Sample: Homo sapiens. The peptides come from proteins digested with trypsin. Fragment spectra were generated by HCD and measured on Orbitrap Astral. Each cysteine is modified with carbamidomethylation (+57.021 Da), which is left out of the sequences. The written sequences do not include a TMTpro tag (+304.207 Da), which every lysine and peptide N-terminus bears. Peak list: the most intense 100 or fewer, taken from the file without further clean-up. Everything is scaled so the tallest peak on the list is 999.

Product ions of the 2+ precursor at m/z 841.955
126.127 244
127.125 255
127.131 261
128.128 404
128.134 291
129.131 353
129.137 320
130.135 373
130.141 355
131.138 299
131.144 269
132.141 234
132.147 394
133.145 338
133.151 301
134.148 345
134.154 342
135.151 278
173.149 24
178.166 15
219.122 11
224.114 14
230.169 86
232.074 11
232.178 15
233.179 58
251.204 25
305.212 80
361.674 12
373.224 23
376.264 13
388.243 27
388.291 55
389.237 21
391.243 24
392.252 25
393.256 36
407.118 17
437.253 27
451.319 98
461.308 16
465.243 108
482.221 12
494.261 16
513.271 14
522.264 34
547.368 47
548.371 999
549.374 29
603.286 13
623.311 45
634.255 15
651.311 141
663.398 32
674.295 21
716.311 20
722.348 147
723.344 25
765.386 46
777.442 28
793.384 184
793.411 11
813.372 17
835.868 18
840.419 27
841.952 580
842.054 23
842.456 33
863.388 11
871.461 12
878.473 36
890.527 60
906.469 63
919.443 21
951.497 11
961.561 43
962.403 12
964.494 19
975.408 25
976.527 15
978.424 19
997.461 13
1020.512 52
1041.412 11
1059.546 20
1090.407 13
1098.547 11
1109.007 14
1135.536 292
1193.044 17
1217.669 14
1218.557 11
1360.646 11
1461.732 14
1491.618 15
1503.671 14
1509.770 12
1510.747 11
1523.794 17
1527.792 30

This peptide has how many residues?
The peptide has 10 residues.

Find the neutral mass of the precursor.
Neutral mass = 2 × (m/z − 1.00728) = 1681.895 Da.

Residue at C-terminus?
Residue: lysine (K).

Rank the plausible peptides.
CGEAALNDPK (0.99)

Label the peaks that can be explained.
548.371 y(2), 841.952 precursor^2+, 128.128 reporter ion, 132.147 reporter ion, 130.135 reporter ion, 130.141 reporter ion, 129.131 reporter ion, 134.148 reporter ion, 134.154 reporter ion, 133.145 reporter ion, 129.137 reporter ion, 133.151 reporter ion, 131.138 reporter ion, 1135.536 b(8), 128.134 reporter ion, 135.151 reporter ion, 131.144 reporter ion, 127.131 reporter ion, 127.125 reporter ion, 126.127 reporter ion, 132.141 reporter ion, 793.384 b(5), 722.348 b(4), 651.311 b(3), 465.243 b(1), 451.319 y(1), 305.212 tag ion, 906.469 b(6), 890.527 y(5), 1020.512 b(7), 765.386 a(5), 623.311 a(3), 961.561 y(6), 878.473 a(6), 522.264 b(2), 842.456 precursor^2+ iso1, 663.398 y(3), 549.374 y(2) iso1, 777.442 y(4), 437.253 a(1), 723.344 b(4) iso1